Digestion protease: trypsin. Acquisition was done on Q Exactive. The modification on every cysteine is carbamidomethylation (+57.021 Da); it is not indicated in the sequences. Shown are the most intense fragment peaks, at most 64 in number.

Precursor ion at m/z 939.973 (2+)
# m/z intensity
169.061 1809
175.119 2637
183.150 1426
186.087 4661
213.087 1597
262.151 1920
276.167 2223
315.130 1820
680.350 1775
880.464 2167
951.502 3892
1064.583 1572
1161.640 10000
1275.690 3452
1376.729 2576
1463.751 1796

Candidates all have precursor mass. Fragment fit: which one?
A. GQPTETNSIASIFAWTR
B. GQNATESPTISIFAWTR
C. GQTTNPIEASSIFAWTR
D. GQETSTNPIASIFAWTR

The answer is D, GQETSTNPIASIFAWTR. Matched b and y ions: 7 for A, 5 for B, 5 for C and 12 for D.

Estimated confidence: 0.99
What each peak is: {"169.06": "b2-NH3", "175.12": "y1", "186.09": "b2", "276.17": "y2", "315.13": "b3", "680.35": "y5", "880.46": "y7", "951.50": "y8", "1064.58": "y9", "1161.64": "y10", "1275.69": "y11", "1376.73": "y12", "1463.75": "y13"}